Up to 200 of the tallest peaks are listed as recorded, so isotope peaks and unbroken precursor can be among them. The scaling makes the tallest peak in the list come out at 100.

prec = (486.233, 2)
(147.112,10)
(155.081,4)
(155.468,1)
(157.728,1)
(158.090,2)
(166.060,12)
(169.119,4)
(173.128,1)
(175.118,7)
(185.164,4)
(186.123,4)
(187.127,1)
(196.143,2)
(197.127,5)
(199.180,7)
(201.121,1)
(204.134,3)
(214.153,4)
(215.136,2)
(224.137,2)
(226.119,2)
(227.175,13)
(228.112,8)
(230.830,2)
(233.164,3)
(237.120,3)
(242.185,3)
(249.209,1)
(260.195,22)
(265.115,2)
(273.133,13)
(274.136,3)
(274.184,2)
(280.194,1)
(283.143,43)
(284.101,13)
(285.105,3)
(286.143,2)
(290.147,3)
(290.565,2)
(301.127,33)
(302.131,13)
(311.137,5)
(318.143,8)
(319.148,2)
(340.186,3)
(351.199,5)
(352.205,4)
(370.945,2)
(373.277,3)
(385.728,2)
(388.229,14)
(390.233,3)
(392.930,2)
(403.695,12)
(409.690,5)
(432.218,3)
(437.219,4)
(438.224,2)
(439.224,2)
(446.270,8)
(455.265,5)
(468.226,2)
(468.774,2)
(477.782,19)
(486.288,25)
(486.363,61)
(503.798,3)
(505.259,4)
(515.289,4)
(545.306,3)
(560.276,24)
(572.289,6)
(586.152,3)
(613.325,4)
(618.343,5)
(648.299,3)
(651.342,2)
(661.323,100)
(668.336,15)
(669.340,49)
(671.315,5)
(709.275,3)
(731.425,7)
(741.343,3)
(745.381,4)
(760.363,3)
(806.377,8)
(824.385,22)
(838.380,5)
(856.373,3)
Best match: FYTGDNVR
Reliability: 0.99
Mods: none; Formula: C43H62N12O14; Theoretical neutral mass: 970.4508 Da; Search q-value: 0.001; Precursor neutral mass: 970.451 Da; Order not fixed by the main ion series: G4-D5
What each peak is:
* 158.090 = y1-NH3
* 175.118 = y1
* 274.184 = y2
* 283.143 = a2
* 311.137 = b2
* 388.229 = y3
* 403.695 = y7-H2O²⁺
* 560.276 = y5
* 661.323 = y6
* 806.377 = y7-H2O
* 824.385 = y7

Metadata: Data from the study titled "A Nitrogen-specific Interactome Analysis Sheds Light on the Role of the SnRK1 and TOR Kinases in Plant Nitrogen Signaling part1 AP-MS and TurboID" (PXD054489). The sample was prepared from Arabidopsis thaliana. Recorded for this sample: strain: PSB-D cell culture; material: cell suspension culture cells. The proteins had been digested by trypsin. Data acquired on Q Exactive.